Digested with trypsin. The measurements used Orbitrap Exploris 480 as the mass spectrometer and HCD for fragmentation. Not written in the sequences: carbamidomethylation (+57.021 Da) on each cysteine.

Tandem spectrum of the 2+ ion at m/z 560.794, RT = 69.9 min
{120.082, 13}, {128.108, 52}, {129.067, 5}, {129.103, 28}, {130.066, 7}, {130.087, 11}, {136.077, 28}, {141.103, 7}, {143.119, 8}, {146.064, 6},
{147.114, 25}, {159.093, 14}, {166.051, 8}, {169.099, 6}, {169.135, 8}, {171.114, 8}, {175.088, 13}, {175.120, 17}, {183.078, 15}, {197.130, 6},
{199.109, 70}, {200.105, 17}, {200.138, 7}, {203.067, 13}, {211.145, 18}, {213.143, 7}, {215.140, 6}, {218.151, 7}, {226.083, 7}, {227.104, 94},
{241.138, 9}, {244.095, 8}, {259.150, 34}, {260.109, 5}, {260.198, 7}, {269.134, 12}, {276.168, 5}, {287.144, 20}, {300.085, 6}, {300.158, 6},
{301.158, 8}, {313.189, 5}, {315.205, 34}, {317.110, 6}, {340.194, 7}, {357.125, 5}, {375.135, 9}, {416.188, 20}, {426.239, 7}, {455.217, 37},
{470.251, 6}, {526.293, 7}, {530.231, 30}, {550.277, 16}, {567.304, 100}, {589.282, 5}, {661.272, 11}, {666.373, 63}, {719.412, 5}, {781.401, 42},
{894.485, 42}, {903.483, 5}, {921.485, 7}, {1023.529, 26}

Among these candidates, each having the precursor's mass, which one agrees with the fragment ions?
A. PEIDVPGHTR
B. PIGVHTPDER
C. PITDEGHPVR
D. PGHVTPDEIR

A: PEIDVPGHTR. Matched b and y ions per candidate: 10 for A, 3 for B, 3 for C and 2 for D.

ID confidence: 99%
Fragment ions: 169.135 internal VP-CO, 175.120 y(1), 197.130 internal VP, 199.109 a(2), 227.104 b(2), 276.168 y(2), 455.217 b(4), 470.251 y(4), 550.277 y(5)-NH3, 567.304 y(5), 666.373 y(6), 781.401 y(7), 894.485 y(8), 1023.529 y(9)